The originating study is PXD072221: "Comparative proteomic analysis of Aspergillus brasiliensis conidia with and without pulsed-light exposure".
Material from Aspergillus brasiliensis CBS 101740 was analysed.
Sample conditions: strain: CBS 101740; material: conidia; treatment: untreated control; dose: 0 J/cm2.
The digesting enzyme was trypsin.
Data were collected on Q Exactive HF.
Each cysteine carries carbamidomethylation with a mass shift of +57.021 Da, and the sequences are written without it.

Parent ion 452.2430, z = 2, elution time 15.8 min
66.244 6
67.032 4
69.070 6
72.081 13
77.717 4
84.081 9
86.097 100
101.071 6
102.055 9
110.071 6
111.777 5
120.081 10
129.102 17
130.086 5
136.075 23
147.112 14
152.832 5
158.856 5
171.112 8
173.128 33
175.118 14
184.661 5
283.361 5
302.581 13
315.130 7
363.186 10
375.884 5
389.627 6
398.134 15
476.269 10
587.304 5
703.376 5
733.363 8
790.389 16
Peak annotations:
- 84.081: imm. K-NH3
- 86.097: imm. L/I
- 101.071: imm. Q
- 102.055: imm. E
- 129.102: y1-H2O
- 130.086: y1-NH3
- 147.112: y1
- 171.112: b2
- 315.130: internal-GEQ
- 363.186: y3
- 476.269: y4
- 587.304: y5-NH3
- 733.363: y6
- 790.389: y7
Leading candidate: IGEQLSEK (confidence 99%)
Theoretical neutral mass: 902.4709 Da; Mass error: +0.6 ppm; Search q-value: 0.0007; Protein: Phosphatase PP2A regulatory subunit A/Splicing factor 3B subunit 1-like HEAT repeat domain-containing protein (ASPBRDRAFT_31397, A0A1L9UFR0); Precursor neutral mass: 902.471 Da; Order not fixed by the main ion series: E3-Q4, S6-E7